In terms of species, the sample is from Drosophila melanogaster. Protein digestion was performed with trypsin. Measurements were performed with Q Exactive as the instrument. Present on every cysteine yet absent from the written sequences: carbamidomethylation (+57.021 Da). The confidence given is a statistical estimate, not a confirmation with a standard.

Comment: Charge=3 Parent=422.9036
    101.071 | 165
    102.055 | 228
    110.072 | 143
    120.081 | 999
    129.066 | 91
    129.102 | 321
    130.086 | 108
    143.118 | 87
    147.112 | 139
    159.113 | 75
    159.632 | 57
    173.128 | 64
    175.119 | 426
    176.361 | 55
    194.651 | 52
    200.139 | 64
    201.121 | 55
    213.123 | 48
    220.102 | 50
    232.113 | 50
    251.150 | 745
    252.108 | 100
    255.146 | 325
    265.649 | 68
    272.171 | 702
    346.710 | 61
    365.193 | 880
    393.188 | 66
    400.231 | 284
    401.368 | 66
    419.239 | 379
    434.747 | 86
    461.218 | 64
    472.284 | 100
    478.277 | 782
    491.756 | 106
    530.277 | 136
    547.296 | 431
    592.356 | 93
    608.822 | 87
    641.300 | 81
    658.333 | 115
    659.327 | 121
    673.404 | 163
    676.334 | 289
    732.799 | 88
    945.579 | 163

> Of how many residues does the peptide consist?
Residues: 10.

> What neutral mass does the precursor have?
It is 1265.689 Da, since (m/z − 1.00728) × 3 gives that value.

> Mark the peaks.
175.12  y1
272.17  y2
419.24  y3
547.30  y4
676.33  y5
251.15  b2
365.19  b3
478.28  b4
255.15  y2-17
658.33  y5-18
252.11  int HN
101.07  Imm-Q
102.06  Imm-E
110.07  Imm-H
120.08  Imm-F

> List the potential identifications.
IHNILEQFPR
How sure: confident, 99%

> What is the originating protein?
Dynein axonemal heavy chain 2 (kl-2, Q5LJP0), residues 917 to 926 (not unique: other genes encoding it, 1).

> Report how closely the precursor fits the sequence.
The calculated value is m/z 422.9033, and the resulting error is +0.7 ppm.

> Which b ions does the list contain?
b2, b3 and b4.